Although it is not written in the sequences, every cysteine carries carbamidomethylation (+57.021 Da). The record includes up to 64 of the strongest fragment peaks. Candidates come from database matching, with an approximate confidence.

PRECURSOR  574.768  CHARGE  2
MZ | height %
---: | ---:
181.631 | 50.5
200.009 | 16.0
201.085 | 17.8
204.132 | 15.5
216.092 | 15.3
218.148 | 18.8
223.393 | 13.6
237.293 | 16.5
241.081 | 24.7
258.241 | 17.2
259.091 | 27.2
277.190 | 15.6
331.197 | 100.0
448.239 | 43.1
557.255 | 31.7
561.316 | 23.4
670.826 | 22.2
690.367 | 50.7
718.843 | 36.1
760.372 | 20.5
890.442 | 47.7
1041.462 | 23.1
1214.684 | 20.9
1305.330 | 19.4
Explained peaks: 218.148: y2 | 448.239: y4 | 561.316: y5 | 690.367: y6 | 890.442: y8 | 259.091: b2 | 241.081: b2-H2O
Candidate sequences: {"EEAEELTEAK": "very high"}
PTMs: none
Chemical formula: C47H77N11O22
Share of listed intensity explained: 34%
Bonds covered: 5 of 9
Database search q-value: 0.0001
Protein: Histidine biosynthesis trifunctional protein (HIS4, P00815)
Position in protein: 281-290
Taxon: Saccharomyces cerevisiae
Precursor neutral mass: 1147.521 Da
Order not shown by the fragments: A3-E4, T7-E8, A9-K10

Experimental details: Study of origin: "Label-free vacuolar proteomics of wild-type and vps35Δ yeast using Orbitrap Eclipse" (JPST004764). The sample was sourced from Saccharomyces cerevisiae. The sample: strain: BY4741; material: isolated vacuoles; genotype: vps35 deletion; time: stationary phase. The sample was digested using trypsin. Instrument: Orbitrap Eclipse, HCD.